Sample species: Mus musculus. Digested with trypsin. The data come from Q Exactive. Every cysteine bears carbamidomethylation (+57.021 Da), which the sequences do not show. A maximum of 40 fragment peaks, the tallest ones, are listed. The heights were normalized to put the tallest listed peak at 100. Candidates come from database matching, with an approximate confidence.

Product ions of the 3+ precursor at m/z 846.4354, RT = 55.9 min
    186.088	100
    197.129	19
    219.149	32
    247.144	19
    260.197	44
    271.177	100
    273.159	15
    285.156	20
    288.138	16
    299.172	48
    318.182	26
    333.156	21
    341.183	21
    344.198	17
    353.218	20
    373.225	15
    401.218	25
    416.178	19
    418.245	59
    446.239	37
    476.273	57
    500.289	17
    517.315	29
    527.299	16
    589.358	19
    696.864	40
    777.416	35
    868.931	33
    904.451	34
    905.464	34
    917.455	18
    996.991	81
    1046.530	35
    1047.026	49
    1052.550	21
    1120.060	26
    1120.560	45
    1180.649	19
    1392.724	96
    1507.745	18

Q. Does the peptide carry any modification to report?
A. No.

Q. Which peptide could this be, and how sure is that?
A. {"GAGLFVGQAGTADPDKFQGMISELK": 0.99}

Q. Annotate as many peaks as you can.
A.
b3	186.088
a4	271.177
y12	1392.724
y19^2+	996.991
a5	418.245
y4	476.273
y20^2+ isotope	1047.026
b4	299.172
y21^2+ isotope	1120.560
y2	260.197
y12^2+	696.864
b5	446.239
y20^2+	1046.530
y7	777.416
y17^2+	904.451
y16^2+	868.931
internal-FV-CO	219.149
y21^2+	1120.060
internal-GLF	318.182
y9	1052.550
internal-FQG	333.156
internal-PDK	341.183
internal-VGQ	285.156
y5	589.358
y10	1180.649
internal-FV	247.144
y13	1507.745
b6-H2O	527.299

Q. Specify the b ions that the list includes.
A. b3, b4 and b5.